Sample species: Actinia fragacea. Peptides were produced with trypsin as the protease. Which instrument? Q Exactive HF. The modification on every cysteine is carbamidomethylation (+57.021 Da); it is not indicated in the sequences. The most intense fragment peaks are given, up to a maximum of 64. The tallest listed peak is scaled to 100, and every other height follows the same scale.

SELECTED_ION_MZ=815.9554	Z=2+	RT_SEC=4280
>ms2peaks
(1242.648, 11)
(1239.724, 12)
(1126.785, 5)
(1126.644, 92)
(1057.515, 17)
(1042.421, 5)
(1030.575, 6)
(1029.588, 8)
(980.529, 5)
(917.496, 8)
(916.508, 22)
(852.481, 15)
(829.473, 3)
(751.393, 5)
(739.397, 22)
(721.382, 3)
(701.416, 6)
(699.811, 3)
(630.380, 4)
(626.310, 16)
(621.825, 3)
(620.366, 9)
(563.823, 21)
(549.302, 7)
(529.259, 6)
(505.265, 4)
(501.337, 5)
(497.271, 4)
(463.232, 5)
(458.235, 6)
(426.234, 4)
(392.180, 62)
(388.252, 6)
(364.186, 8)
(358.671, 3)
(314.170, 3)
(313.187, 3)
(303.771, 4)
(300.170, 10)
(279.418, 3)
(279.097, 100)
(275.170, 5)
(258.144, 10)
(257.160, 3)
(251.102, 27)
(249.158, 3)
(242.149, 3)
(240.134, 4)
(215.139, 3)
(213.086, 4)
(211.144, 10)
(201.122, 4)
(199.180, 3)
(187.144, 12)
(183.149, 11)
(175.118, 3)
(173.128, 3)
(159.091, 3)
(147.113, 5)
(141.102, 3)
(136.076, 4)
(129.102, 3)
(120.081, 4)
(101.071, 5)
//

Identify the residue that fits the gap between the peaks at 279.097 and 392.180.
Spacing 113.083 -> leucine or isoleucine (L/I), residue mass 113.084.

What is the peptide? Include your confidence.
  DYILPLSQAEILQK (0.99)

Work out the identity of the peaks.
101.071 = Q immonium; 129.102 = y1-18; 136.076 = Y immonium; 147.113 = y1; 173.128 = int LS-28; 183.149 = int LP-28; 201.122 = int LS; 211.144 = int LP; 242.149 = int LQ; 251.102 = a2; 257.160 = y2-18; 258.144 = y2-17; 275.170 = y2; 279.097 = b2; 314.170 = int AEI; 364.186 = a3; 388.252 = y3; 392.180 = b3; 426.234 = int PLSQ; 497.271 = int PLSQA; 501.337 = y4; 505.265 = b4; 563.823 = y10^2+; 620.366 = y11^2+; 626.310 = int PLSQAE; 630.380 = y5; 701.416 = y6; 829.473 = y7; 916.508 = y8; 1029.588 = y9; 1126.644 = y10; 1239.724 = y11

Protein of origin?
2-oxoisovalerate dehydrogenase subunit beta, mitochondrial (LOC116290261, A0A6P8HDI8, Actinia tenebrosa), residues 246 to 259.

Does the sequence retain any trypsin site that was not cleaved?
Zero.

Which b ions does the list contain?
b2, b3 and b4.

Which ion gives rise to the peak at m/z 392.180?
The peak at m/z 392.180 comes from b3, that is, the first 3 residues (DYI), charge 1+.